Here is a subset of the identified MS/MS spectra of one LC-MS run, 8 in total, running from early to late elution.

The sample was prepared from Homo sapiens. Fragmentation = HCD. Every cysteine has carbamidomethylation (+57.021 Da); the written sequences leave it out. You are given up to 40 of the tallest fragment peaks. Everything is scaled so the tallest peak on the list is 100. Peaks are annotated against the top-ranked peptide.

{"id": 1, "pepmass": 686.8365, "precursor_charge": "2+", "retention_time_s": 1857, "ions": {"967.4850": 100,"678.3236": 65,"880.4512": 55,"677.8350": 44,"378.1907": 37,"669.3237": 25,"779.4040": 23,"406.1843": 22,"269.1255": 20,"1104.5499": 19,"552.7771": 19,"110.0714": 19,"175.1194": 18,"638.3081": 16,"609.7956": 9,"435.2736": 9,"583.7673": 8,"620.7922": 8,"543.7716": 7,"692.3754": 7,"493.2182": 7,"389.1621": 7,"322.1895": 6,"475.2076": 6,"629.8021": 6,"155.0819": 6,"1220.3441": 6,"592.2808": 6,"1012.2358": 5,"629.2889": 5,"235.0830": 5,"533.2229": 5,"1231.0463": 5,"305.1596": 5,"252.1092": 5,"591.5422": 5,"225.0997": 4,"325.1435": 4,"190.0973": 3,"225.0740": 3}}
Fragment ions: 175.1194 y1 +R, 322.1895 y2 +F, 435.2736 y3 +I, 692.3754 y5 +QE, 779.4040 y6 +S, 880.4512 y7 +T, 967.4850 y8 +S, 1104.5499 y9 +H, 552.7771 y9++, 609.7956 y10++ +N, 638.3081 y11++ +G, 155.0819 b2 +PG, 269.1255 b3 +N, 406.1843 b4 +H, 493.2182 b5 +S, 305.1596 y2-NH3, 543.7716 y9-H2O++, 629.8021 y11-NH3++, 389.1621 b4-NH3, 475.2076 b5-H2O, 378.1907 a4, 677.8350 parent-H2O++, 678.3236 parent-NH3++, 225.0997 int(HS), 252.1092 int(NH), 110.0714 imm H
Suggested sequence: PGNHSTSQEIFR
How sure: almost certain
Could also be: none in contention
Matched intensity: 85% | Backbone bonds with an ion: 10 of 11 | Source protein: Zinc finger protein 232 (ZNF232, Q9UNY5) | Taxon: Homo sapiens

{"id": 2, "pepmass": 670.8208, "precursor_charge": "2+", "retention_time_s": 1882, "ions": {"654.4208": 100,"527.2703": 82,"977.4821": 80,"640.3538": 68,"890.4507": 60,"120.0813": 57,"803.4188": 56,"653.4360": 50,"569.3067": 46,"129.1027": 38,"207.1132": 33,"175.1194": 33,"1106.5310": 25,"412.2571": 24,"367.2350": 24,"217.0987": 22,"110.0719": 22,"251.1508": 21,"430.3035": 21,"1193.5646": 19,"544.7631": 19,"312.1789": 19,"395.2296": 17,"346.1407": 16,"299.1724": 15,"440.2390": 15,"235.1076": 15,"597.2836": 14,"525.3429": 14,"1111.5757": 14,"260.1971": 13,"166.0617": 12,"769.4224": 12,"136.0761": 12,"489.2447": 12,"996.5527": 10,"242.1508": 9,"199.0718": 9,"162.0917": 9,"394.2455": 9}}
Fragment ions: 175.1194 y1 +R, 312.1789 y2 +H, 440.2390 y3 +Q, 527.2703 y4 +S, 640.3538 y5 +L, 803.4188 y6 +Y, 890.4507 y7 +S, 977.4821 y8 +S, 489.2447 y8++, 1106.5310 y9 +Q(+0.98), 1193.5646 y10 +S, 597.2836 y10++, 235.1076 b2 +FS, 544.7631 y9-H2O++, 217.0987 b2-H2O, 346.1407 b3-H2O, 207.1132 a2, 110.0719 imm H, 120.0813 imm F, 136.0761 imm Y
Suggested sequence: FSQ(+0.98)SSYLSQHR
How sure: almost certain
Could also be: none in contention
Matched intensity: 59% | Backbone bonds with an ion: 10 of 10 | Source protein: Zinc finger protein 232 (ZNF232, Q9UNY5) | Taxon: Homo sapiens

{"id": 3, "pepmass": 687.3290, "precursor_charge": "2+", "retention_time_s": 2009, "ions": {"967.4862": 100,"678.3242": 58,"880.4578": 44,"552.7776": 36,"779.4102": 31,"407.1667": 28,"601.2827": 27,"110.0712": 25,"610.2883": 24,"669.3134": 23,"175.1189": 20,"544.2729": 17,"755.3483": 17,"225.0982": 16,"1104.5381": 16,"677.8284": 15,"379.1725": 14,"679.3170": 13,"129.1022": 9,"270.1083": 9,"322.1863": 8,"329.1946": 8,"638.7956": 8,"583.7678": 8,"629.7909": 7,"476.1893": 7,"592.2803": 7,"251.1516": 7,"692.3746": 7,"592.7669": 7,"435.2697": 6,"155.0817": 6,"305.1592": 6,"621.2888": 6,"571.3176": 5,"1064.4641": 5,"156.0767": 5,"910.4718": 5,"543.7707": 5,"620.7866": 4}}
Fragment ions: 175.1189 y1 +R, 322.1863 y2 +F, 435.2697 y3 +I, 692.3746 y5 +QE, 779.4102 y6 +S, 880.4578 y7 +T, 967.4862 y8 +S, 1104.5381 y9 +H, 552.7776 y9++, 610.2883 y10++ +N(+0.98), 638.7956 y11++ +G, 155.0817 b2 +PG, 270.1083 b3 +N(+0.98), 407.1667 b4 +H, 305.1592 y2-NH3, 543.7707 y9-H2O++, 601.2827 y10-H2O++, 629.7909 y11-H2O++, 476.1893 b5-H2O, 379.1725 a4, 678.3242 parent-H2O++, 225.0982 int(HS), 110.0712 imm H
Suggested sequence: PGN(+0.98)HSTSQEIFR
How sure: almost certain
Could also be: none in contention
Matched intensity: 76% | Backbone bonds with an ion: 10 of 11 | Source protein: Zinc finger protein 232 (ZNF232, Q9UNY5) | Taxon: Homo sapiens

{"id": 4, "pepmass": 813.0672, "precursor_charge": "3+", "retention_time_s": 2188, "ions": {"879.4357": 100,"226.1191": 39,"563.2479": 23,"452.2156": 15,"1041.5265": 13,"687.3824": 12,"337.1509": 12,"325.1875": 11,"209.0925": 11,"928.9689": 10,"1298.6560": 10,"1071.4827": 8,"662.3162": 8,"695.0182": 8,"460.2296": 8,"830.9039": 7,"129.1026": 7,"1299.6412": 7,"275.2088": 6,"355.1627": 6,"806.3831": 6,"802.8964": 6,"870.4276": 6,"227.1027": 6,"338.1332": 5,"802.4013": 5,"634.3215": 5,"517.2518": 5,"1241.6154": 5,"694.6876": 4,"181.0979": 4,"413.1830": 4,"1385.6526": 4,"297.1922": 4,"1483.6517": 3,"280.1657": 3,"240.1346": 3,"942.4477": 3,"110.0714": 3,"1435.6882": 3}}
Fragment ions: 275.2088 y2 +KK, 687.3824 y5 +PWE, 1241.6154 y10, 1435.6882 y12 +HG, 802.4013 y14++ +PA, 830.9039 y15++ +G, 879.4357 y16++ +P, 928.9689 y17++ +V, 1041.5265 y19++ +PQ, 694.6876 y19+++, 227.1027 b2 +EP, 129.1026 y1-H2O, 870.4276 y16-H2O++, 209.0925 b2-H2O, 338.1332 b3-H2O, 563.2479 b5-H2O, 662.3162 b6-H2O, 226.1191 int(PQ), 325.1875 int(PQV), 337.1509 int(EPQ-H2O), 355.1627 int(EPQ), 413.1830 int(EPW), 452.2156 int(PEPQ), 460.2296 int(PGPAH), 517.2518 int(PGPAHG), 110.0714 imm H, 695.0182 y19+++ iso1, 802.8964 y14++ iso1
Suggested sequence: EPEPQVPGPAHGPAQEEPWEKK
How sure: almost certain
Could also be: none in contention
Matched intensity: 85% | Backbone bonds with an ion: 10 of 21 | Source protein: Zinc finger protein 232 (ZNF232, Q9UNY5) | Taxon: Homo sapiens

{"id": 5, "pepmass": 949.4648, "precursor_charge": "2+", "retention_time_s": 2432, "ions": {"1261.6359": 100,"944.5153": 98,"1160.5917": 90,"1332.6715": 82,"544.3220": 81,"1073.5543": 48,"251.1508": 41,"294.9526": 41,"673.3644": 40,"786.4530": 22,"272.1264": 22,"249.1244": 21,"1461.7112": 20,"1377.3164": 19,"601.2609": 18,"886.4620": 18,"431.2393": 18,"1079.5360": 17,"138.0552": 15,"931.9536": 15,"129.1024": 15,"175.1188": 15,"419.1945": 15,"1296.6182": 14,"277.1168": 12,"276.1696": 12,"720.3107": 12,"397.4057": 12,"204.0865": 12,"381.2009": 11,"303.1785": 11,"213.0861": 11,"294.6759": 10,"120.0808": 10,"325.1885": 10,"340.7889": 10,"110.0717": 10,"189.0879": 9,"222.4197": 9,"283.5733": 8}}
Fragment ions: 175.1188 y1 +R, 303.1785 y2 +Q, 431.2393 y3 +Q, 544.3220 y4 +L, 673.3644 y5 +E, 786.4530 y6 +L, 944.5153 y8 +GT, 1073.5543 y9 +E, 1160.5917 y10 +S, 1261.6359 y11 +T, 1332.6715 y12 +A, 1461.7112 y13 +E, 189.0879 b2 +TS, 272.1264 b3-H2O, 419.1945 b4-H2O, 720.3107 b7-H2O, 249.1244 int(TF), 277.1168 int(FE), 120.0808 imm F
Suggested sequence: TSTFEATSEGTLELQQR
How sure: almost certain
Could also be: none in contention
Matched intensity: 69% | Backbone bonds with an ion: 13 of 16 | Source protein: Zinc finger protein 232 (ZNF232, Q9UNY5) | Taxon: Homo sapiens

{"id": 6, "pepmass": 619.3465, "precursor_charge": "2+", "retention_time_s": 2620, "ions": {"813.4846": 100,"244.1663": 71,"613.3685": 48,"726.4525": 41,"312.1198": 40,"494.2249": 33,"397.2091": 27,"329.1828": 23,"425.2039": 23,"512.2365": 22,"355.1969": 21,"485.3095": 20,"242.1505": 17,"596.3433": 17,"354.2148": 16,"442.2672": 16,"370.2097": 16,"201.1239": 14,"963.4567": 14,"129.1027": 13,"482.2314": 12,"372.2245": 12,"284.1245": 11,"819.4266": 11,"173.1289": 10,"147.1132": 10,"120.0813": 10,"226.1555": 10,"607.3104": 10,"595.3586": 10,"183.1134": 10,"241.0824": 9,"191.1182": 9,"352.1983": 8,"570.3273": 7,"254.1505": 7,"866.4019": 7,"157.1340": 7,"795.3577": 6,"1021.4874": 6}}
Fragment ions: 147.1132 y1 +K, 244.1663 y2 +P, 372.2245 y3 +Q, 485.3095 y4 +L, 613.3685 y5 +Q, 726.4525 y6 +I, 813.4846 y7 +S, 241.0824 b2 +(-17.03)-QE, 312.1198 b3 +A, 425.2039 b4 +L, 512.2365 b5 +S, 129.1027 y1-H2O, 226.1555 y2-H2O, 354.2148 y3-H2O, 355.1969 y3-NH3, 596.3433 y5-NH3, 494.2249 b5-H2O, 607.3104 b6-H2O, 284.1245 a3, 397.2091 a4, 173.1289 int(LS-CO), 183.1134 int(LS-H2O), 201.1239 int(LS), 242.1505 int(IQ), 329.1828 int(SIQ), 370.2097 int(QLQ), 442.2672 int(LSIQ)
Suggested sequence: (-17.03)-QEALSIQLQPK
How sure: almost certain
Could also be: none in contention
Matched intensity: 85% | Backbone bonds with an ion: 9 of 10 | Source protein: Zinc finger protein 232 (ZNF232, Q9UNY5) | Taxon: Homo sapiens

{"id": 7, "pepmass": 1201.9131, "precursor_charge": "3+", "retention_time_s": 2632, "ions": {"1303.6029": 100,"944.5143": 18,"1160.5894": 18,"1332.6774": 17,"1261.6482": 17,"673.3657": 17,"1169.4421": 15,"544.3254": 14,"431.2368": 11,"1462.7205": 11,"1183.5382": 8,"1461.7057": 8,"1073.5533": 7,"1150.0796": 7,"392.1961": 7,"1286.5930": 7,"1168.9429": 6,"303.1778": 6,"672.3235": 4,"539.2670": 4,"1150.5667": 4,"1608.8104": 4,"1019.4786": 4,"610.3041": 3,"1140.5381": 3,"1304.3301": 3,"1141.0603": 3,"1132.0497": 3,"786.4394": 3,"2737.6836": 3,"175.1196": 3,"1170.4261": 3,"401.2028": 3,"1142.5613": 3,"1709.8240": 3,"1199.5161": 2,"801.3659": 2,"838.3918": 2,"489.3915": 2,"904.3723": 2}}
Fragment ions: 175.1196 y1 +R, 303.1778 y2 +Q, 431.2368 y3 +Q, 544.3254 y4 +L, 673.3657 y5 +E, 786.4394 y6 +L, 944.5143 y8 +GT, 1073.5533 y9 +E, 1160.5894 y10 +S, 1261.6482 y11 +T, 1332.6774 y12 +A, 1461.7057 y13 +E, 1608.8104 y14 +F, 1709.8240 y15 +T, 1142.5613 y10-H2O, 1140.5381 y21-H2O++, 1141.0603 y21-NH3++, 401.2028 int(LATD), 1462.7205 y13 iso1
Suggested sequence: (+42.01)-TEVESQVFSEKLATDTSTFEATSEGTLELQQR
How sure: highly likely
Could also be: none in contention
Matched intensity: 47% | Backbone bonds with an ion: 14 of 31 | Source protein: Zinc finger protein 232 (ZNF232, Q9UNY5) | Taxon: Homo sapiens

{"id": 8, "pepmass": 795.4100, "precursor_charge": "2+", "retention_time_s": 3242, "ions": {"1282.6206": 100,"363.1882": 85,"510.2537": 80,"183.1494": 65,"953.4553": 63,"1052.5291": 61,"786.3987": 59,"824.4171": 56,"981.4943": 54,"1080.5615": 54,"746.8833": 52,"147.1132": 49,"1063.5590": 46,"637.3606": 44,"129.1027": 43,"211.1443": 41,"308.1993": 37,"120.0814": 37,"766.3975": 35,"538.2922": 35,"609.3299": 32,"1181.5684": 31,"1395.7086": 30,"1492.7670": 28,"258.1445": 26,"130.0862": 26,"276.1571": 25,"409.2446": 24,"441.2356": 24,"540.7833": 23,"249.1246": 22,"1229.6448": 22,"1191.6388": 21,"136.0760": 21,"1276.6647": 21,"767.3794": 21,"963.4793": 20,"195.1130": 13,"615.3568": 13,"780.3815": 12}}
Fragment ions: 147.1132 y1 +K, 276.1571 y2 +E, 363.1882 y3 +S, 510.2537 y4 +F, 609.3299 y5 +V, 824.4171 y7 +SQ, 953.4553 y8 +E, 1052.5291 y9 +V, 1181.5684 y10 +E, 1282.6206 y11 +T, 1395.7086 y12 +I, 1492.7670 y13 +P, 746.8833 y13++, 195.1130 b2 +PP, 308.1993 b3 +I, 409.2446 b4 +T, 538.2922 b5 +E, 637.3606 b6 +V, 766.3975 b7 +E, 981.4943 b9 +SQ, 1080.5615 b10 +V, 129.1027 y1-H2O, 130.0862 y1-NH3, 258.1445 y2-H2O, 963.4793 b9-H2O, 786.3987 parent-H2O++, 183.1494 int(PI-CO), 211.1443 int(PI), 441.2356 int(PITE), 120.0814 imm F
Suggested sequence: PPITEVESQVFSEK
How sure: almost certain
Could also be: none in contention
Matched intensity: 86% | Backbone bonds with an ion: 12 of 13 | Source protein: Zinc finger protein 232 (ZNF232, Q9UNY5) | Taxon: Homo sapiens